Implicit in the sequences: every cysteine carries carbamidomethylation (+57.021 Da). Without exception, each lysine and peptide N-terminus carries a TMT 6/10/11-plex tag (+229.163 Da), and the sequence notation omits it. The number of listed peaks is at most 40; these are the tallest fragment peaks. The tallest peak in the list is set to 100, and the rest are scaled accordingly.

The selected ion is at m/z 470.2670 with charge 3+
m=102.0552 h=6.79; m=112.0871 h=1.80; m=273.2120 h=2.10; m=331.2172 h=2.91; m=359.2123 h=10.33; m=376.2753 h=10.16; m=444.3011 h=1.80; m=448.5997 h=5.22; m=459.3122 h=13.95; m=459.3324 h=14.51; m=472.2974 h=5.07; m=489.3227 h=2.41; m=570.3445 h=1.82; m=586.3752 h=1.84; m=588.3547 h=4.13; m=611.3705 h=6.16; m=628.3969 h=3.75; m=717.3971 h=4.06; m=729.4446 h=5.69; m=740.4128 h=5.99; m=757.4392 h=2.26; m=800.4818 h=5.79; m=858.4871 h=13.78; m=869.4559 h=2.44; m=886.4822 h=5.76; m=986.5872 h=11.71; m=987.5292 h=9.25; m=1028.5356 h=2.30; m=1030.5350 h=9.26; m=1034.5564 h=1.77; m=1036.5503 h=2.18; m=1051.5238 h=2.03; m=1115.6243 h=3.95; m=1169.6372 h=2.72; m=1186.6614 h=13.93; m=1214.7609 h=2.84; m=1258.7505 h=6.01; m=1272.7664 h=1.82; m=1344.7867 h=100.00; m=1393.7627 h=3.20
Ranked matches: {"EIREEM[Oxidation]K": "confident, 99%"}
Molecular formula: C54[13C]8H107N13[15N]2O19S; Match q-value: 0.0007
Assigned peaks:
y1: 376.2753
b1: 359.2123
b2: 472.2974
b3: 628.3969
b4: 757.4392
b5: 886.4822
y2-64: 459.3122
y3-64: 588.3547
y4-64: 717.3971
y6-64: 986.5872
b3-17: 611.3705
b4-17: 740.4128
b5-17: 869.4559
a1: 331.2172
a2: 444.3011
a4: 729.4446
a5: 858.4871
imm(E): 102.0552
imm(R-17): 112.0871

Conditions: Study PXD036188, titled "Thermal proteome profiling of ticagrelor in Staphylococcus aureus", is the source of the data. Sample source (organism): Staphylococcus aureus. Sample conditions: tmt mix: ticagrelor doses and temperatures (2D thermal proteome profiling). The proteins were cleaved with trypsin. Instrument | Q Exactive.